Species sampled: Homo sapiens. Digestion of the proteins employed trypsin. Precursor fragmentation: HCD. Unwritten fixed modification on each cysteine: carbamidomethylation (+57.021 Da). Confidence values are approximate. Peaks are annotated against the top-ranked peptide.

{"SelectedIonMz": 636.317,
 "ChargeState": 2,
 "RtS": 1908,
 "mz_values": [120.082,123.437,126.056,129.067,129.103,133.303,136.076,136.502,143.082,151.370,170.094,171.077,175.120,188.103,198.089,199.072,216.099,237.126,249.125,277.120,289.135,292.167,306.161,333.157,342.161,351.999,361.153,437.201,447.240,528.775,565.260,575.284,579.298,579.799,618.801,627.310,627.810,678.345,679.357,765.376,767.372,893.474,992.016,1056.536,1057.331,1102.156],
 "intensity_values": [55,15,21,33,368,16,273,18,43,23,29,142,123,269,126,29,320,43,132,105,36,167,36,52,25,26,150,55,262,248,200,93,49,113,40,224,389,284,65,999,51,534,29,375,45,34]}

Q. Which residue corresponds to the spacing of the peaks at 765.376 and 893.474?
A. Measured gap 128.098 versus residue mass 128.095: a match to lysine (K).

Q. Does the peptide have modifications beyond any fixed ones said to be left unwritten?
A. No modifications to list.

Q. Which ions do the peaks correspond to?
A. y1+ +R 175.120, y2+ +M 306.161, y3+ +M 437.201, y4+ +Q 565.260, y5+ +I 678.345, y6+ +S 765.376, y7+ +K 893.474, y7++ 447.240, y8+ +Y 1056.536, y8++ 528.775, y9++ +T 579.298, b2+ +NT 216.099, y2-NH3+ 289.135, b2-H2O+ 198.089, b2-NH3+ 199.072, b3-H2O+ 361.153, a2+ 188.103, precursor-H2O++ 627.310, precursor-NH3++ 627.810, internal YK 292.167, imm. Y 136.076

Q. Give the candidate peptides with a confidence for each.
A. NTYKSIQMMR
Estimated confidence: 99%

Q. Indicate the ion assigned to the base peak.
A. The signal at m/z 765.376 is annotated y6+: the last 6 residues (SIQMMR), charge 1+.

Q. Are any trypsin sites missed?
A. 1 (after K4).